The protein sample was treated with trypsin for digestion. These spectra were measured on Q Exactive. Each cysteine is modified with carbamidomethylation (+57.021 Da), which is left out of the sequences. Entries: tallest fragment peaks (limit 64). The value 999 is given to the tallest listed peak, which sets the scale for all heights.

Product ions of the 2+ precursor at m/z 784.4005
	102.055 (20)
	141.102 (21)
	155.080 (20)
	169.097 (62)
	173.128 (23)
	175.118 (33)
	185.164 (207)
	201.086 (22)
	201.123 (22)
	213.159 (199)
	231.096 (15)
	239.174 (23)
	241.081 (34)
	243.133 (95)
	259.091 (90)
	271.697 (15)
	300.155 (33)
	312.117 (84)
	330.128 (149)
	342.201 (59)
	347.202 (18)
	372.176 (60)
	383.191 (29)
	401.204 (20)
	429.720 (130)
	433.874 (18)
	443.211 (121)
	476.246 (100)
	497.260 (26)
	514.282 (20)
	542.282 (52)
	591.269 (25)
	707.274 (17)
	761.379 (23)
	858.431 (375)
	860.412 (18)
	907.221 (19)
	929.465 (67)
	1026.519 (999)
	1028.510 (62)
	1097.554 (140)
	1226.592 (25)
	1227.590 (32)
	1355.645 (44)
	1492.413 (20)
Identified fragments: 102.055 [immonium E]; 141.102 [internal-AP-CO]; 155.080 [internal-PG]; 169.097 [internal-AP]; 175.118 [y1]; 185.164 [a2]; 201.086 [internal-EA]; 213.159 [b2]; 231.096 [internal-ET]; 241.081 [internal-EE-H2O]; 243.133 [internal-LE]; 259.091 [internal-EE]; 312.117 [internal-EEA-H2O]; 330.128 [internal-EEA]; 342.201 [b3]; 347.202 [y3]; 372.176 [internal-LEE]; 383.191 [internal-PGID]; 429.720 [y8^2+]; 443.211 [internal-LEEA]; 476.246 [y4]; 514.282 [a5]; 542.282 [b5]; 591.269 [y5]; 761.379 [y7]; 858.431 [y8]; 929.465 [y9]; 1026.519 [y10]; 1097.554 [y11]; 1226.592 [y12]; 1227.590 [y12 isotope]; 1355.645 [y13]
Candidates:
#1 VLEEAPAPGIDETAR, 99%
Molecular formula: C67H110N18O25
Theoretical neutral mass: 1566.7890 Da
Explained intensity: 91%
Cleavages seen: 11 of 14
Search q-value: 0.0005
Observed mass: 1566.786 Da
Stretches of unproven order: V1-L2, G9-I10, T13-A14